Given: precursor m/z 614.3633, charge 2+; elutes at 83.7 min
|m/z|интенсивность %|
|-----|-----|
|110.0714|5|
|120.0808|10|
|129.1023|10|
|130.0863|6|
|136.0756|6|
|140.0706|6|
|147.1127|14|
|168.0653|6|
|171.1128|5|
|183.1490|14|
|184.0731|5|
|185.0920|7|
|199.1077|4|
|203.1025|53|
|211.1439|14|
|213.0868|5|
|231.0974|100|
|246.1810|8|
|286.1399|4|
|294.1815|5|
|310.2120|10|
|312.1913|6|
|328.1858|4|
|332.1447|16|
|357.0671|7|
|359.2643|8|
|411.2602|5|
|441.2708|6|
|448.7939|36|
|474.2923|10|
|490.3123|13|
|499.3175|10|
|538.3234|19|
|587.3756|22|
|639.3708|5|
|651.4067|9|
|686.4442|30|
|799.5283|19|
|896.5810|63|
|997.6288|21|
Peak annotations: y1-H2O (129.1023), y1-NH3 (130.0863), y1 (147.1127), internal-TP-CO (171.1128), internal-PL-CO (183.1490), internal-TP (199.1077), a2 (203.1025), internal-PL (211.1439), b2-H2O (213.0868), b2 (231.0974), y2 (246.1810), internal-TPL-H2O (294.1815), internal-PLV (310.2120), internal-TPL (312.1913), internal-VID (328.1858), b3 (332.1447), y3 (359.2643), internal-TPLV (411.2602), internal-LVID (441.2708), y8++ (448.7939), y4 (474.2923), y9-H2O++ (490.3123), y9++ (499.3175), internal-PLVID (538.3234), y5 (587.3756), internal-PLVIDI (651.4067), y6 (686.4442), y7 (799.5283), y8 (896.5810), y9 (997.6288)
Match: TETPLVIDIVK 99%
Explained intensity: 90%
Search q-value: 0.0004
Protein match: deoxyhypusine synthase (A0A0F7SW95)
Position in protein: 260-270

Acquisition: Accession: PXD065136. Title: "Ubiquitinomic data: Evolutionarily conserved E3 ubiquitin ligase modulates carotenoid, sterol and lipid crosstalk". The specimen is from Phaffia rhodozyma. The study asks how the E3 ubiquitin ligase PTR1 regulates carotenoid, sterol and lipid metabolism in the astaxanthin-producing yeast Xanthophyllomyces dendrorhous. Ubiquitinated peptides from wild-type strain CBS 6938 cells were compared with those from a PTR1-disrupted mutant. Conditions of this sample: strain: CBS 6938; material: cells; time: 12 h culture; extract: K-ε-GG ubiquitin remnant peptide enrichment. The peptides come from proteins digested with trypsin. Measured on Q Exactive HF-X (HCD).